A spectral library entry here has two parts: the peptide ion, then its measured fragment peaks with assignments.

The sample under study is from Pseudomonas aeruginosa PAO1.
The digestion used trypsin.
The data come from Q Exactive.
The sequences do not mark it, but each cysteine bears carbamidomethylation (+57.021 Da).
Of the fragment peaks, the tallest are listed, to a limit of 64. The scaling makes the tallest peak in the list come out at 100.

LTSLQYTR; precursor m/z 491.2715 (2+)
#1 152.107 / 9
#2 155.081 / 42
#3 158.092 / 10 <y1-NH3>
#4 166.061 / 7
#5 169.133 / 7
#6 173.129 / 10 <SL-CO internal>
#7 175.119 / 63 <y1>
#8 175.560 / 4
#9 183.148 / 5
#10 187.143 / 37 <a2>
#11 197.128 / 8 <b2-H2O>
#12 201.123 / 6 <SL internal>
#13 215.139 / 10 <b2>
#14 219.149 / 47
#15 227.021 / 6
#16 234.123 / 5
#17 235.657 / 6
#18 237.123 / 19
#19 251.149 / 8
#20 259.140 / 6 <y2-NH3>
#21 268.164 / 5
#22 276.167 / 9 <y2>
#23 284.124 / 7
#24 284.159 / 20 <b3-H2O>
#25 301.043 / 7
#26 312.163 / 6
#27 328.152 / 8
#28 329.190 / 21
#29 346.166 / 8
#30 361.181 / 27
#31 377.193 / 10
#32 417.245 / 7
#33 422.201 / 8 <y3-NH3>
#34 439.229 / 24 <y3>
#35 457.250 / 8
#36 481.836 / 7
#37 498.304 / 12
#38 501.315 / 6
#39 502.315 / 6
#40 532.276 / 7
#41 541.343 / 11
#42 563.238 / 8
#43 567.288 / 40 <y4>
#44 569.337 / 26
#45 621.299 / 22
#46 654.428 / 9
#47 680.369 / 31 <y5>
#48 682.424 / 7
#49 711.450 / 23
#50 712.444 / 43
#51 718.360 / 11
#52 728.397 / 17
#53 736.326 / 49
#54 755.499 / 7
#55 767.403 / 100 <y6>
#56 783.597 / 7
#57 868.453 / 32 <y7>
Estimated confidence: very high, 99%

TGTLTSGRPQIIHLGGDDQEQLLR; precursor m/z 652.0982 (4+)
#1 159.076 / 40 <b2>
#2 159.091 / 16
#3 169.133 / 8
#4 175.119 / 36 <y1>
#5 187.143 / 36 <TL-CO internal>
#6 197.128 / 15 <TL-H2O internal>
#7 214.118 / 8
#8 214.155 / 17 <QI-CO internal>
#9 215.139 / 9 <TL internal>
#10 223.155 / 8 <IH-CO internal>
#11 233.131 / 8
#12 242.113 / 26 <b3-H2O>
#13 242.150 / 9 <QI internal>
#14 251.150 / 15 <IH internal>
#15 260.123 / 33 <b3>
#16 288.202 / 16 <y2>
#17 327.202 / 21
#18 401.287 / 20 <y3>
#19 460.253 / 9
#20 495.776 / 21
#21 529.345 / 24 <y4>
#22 545.296 / 23
#23 552.319 / 22
#24 574.297 / 9
#25 629.340 / 8
#26 630.339 / 15
#27 631.625 / 7
#28 642.852 / 18
#29 658.384 / 22 <y5>
#30 679.328 / 23
#31 690.843 / 15 <y12(2+)>
#32 724.869 / 7
#33 729.392 / 15
#34 739.727 / 18
#35 740.399 / 16
#36 745.054 / 39 <y20(3+)>
#37 769.416 / 9 <y6-NH3>
#38 783.085 / 27
#39 786.445 / 28 <y6>
#40 816.426 / 9 <y22(3+)>
#41 817.106 / 8
#42 825.490 / 9
#43 826.388 / 41
#44 830.417 / 19
#45 835.445 / 7 <y23(3+)>
#46 846.460 / 7
#47 848.439 / 8
#48 853.483 / 32
#49 875.424 / 7
#50 901.469 / 22 <y7>
#51 939.481 / 22
#52 947.488 / 7
#53 961.492 / 16
#54 966.564 / 18
#55 1000.514 / 7
#56 1018.519 / 22
#57 1060.559 / 21
#58 1061.564 / 24
#59 1073.520 / 20 <y9>
#60 1117.583 / 18
#61 1130.540 / 100 <y10>
#62 1243.631 / 39 <y11>
#63 1380.698 / 7 <y12>
#64 1381.706 / 13
Estimated confidence: very high, 99%

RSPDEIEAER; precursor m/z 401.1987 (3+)
#1 155.081 / 15
#2 157.101 / 3
#3 158.092 / 6 <y1-NH3>
#4 159.075 / 3
#5 159.113 / 4
#6 173.128 / 30
#7 175.119 / 48 <y1>
#8 183.076 / 5 <EA-H2O internal>
#9 197.129 / 4
#10 199.118 / 4
#11 201.086 / 7 <EA internal>
#12 201.123 / 5
#13 218.151 / 6
#14 243.134 / 4 <EI internal>
#15 244.139 / 20 <b2>
#16 269.123 / 8
#17 286.151 / 4 <y2-H2O>
#18 287.135 / 4 <y2-NH3>
#19 304.161 / 19 <y2>
#20 317.670 / 6
#21 375.198 / 55 <y3>
#22 384.235 / 7
#23 446.275 / 7
#24 453.334 / 5
#25 456.219 / 81 <b4>
#26 482.388 / 6
#27 486.230 / 17 <y4-H2O>
#28 487.223 / 5
#29 504.240 / 84 <y4>
#30 557.267 / 30 <a5>
#31 585.261 / 100 <b5>
#32 601.368 / 16
#33 617.322 / 7 <y5>
#34 670.355 / 5 <a6>
#35 698.340 / 5 <b6>
#36 751.398 / 7
Estimated confidence: very high, 99%